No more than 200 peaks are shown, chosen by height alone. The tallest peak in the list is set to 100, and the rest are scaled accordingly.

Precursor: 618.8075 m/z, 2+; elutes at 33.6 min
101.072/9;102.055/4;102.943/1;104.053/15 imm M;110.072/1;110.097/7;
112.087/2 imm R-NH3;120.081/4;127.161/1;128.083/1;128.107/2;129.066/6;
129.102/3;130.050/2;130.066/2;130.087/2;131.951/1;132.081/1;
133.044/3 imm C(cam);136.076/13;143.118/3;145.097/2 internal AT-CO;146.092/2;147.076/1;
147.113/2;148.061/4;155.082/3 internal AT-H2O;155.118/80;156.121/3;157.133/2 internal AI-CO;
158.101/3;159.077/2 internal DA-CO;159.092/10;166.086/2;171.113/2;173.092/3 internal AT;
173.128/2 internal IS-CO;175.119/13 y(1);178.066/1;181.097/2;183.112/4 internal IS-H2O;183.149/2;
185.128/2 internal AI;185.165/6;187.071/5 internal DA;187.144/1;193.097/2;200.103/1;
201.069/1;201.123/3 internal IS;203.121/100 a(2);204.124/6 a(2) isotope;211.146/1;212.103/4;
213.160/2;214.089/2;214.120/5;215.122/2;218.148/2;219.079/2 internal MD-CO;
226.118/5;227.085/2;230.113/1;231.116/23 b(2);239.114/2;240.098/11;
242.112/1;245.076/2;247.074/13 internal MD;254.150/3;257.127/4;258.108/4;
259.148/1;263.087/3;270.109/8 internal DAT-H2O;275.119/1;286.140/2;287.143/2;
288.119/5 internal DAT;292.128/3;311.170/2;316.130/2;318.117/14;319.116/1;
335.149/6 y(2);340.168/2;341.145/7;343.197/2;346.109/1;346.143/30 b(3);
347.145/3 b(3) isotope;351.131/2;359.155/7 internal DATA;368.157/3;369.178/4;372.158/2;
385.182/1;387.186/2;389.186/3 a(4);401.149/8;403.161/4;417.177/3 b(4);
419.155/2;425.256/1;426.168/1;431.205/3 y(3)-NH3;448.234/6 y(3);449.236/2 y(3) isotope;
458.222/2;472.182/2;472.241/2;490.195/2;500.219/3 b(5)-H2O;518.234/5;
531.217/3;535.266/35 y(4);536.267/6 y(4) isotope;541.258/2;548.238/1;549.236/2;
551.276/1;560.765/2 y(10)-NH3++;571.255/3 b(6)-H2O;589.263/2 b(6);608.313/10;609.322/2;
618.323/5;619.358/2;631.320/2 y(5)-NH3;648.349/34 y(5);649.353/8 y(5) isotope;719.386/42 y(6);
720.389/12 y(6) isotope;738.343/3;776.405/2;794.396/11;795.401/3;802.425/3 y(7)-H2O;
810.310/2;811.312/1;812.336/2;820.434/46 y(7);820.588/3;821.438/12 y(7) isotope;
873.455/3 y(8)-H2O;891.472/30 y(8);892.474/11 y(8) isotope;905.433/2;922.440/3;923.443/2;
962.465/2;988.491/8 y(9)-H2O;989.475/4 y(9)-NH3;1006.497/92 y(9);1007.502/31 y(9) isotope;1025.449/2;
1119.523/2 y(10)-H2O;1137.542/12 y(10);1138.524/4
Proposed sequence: VMDATAISLC[Carbamidomethyl]R [0.99]
Calculated monoisotopic mass: 1235.6002 Da
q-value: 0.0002
Precursor neutral mass: 1235.600 Da
Residues the ladder does not order: none

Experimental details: Protease used: trypsin. MS2 spectra: HCD, acquired on Q Exactive HF.